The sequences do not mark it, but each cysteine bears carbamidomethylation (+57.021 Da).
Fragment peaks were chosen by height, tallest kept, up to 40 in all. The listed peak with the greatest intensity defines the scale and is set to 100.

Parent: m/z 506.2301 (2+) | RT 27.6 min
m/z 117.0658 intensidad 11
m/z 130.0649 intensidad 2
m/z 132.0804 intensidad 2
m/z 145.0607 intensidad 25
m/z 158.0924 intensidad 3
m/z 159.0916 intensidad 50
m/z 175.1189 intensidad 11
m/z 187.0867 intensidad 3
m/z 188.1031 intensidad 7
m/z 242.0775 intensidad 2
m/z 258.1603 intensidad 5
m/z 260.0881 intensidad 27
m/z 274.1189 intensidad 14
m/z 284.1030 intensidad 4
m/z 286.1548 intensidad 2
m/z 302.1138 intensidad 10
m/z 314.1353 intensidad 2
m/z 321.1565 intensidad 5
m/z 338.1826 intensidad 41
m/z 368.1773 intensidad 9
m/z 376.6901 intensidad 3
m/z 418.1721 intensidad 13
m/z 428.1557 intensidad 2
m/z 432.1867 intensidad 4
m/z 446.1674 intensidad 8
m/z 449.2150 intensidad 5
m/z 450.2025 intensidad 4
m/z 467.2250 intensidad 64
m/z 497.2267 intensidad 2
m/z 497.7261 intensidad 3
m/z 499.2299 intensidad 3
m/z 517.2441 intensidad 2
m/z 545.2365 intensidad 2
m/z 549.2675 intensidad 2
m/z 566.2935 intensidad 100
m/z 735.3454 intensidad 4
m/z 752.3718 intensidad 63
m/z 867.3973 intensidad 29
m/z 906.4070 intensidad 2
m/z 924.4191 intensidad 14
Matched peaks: y1 +R 175.12, y2 +Y 338.18, y3 +E 467.23, y4 +V 566.29, y5 +W 752.37, y5++ 376.69, y6 +D 867.40, y7 +G 924.42, b2 +SG 145.06, b3 +D 260.09, b4 +W 446.17, b5 +V 545.24, y1-NH3 158.09, y2-NH3 321.16, y3-H2O 449.22, y3-NH3 450.20, y4-NH3 549.27, y5-NH3 735.35, y5-NH3++ 368.18, y7-H2O 906.41, b3-H2O 242.08, b4-H2O 428.16, a2 117.07, a4 418.17, a5 517.24, precursor-H2O++ 497.23, int WV-CO 258.16, int DW-CO 274.12, int WV 286.15, int DW 302.11, immonium W 159.09, precursor-H2O++ isotope 497.73
Rank 1: SGDWVEYR
Estimated probability: 99%
Mods: none
Theoretical neutral mass: 1010.4458 Da
Bond coverage: 7 of 7
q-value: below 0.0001
Protein: Transcription elongation factor GreA (greA, A0A0D8FW35)
Location: 137-144
Neutral mass: 1010.446 Da
Stretches of unproven order: none

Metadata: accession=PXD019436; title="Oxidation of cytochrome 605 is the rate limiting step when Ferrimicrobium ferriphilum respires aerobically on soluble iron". In terms of species, the sample is from Ferrimicrobium acidiphilum DSM 19497. Recorded for this sample: strain: DSM 19497; material: cells. The protein sample was treated with trypsin for digestion. Instrument: Orbitrap Fusion (fragmentation by HCD).